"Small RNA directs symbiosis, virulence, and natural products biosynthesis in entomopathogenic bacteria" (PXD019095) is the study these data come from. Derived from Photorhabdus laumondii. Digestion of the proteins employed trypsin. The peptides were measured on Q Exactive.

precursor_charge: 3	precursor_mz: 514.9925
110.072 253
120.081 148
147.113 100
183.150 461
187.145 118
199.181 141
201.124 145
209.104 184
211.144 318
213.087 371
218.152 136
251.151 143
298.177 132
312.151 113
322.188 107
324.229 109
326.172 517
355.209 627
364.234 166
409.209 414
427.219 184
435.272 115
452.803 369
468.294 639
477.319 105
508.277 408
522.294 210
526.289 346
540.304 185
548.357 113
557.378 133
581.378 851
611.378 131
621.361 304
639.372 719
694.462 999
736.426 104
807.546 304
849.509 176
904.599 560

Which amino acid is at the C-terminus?
That is lysine (K).

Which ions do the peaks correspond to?
147.113: y1
218.152: y2
355.209: y3
468.294: y4
581.378: y5
694.462: y6
807.546: y7
904.599: y8
452.803: y8++
211.144: b2
326.172: b3
540.304: b5
639.372: b6
736.426: b7
849.509: b8
201.124: y2-NH3
522.294: b5-H2O
621.361: b6-H2O
183.150: a2
298.177: a3
611.378: a6
209.104: internal HA
213.087: internal PD
251.151: internal IH
322.188: internal IHA
324.229: internal PLL
364.234: internal IIH
427.219: internal PDIT
435.272: internal IIHA
477.319: internal LIIH
526.289: internal PDITV
110.072: imm. H

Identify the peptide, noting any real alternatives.
  LPDITVPLLIIHAK | very high

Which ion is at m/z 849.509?
m/z 849.509 = b8; the first 8 residues (LPDITVPL), charge 1+.

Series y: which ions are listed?
y1, y2, y3, y4, y5, y6, y7 and y8.

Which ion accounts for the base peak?
That peak, m/z 694.462, is y6: the last 6 residues (LIIHAK), charge 1+.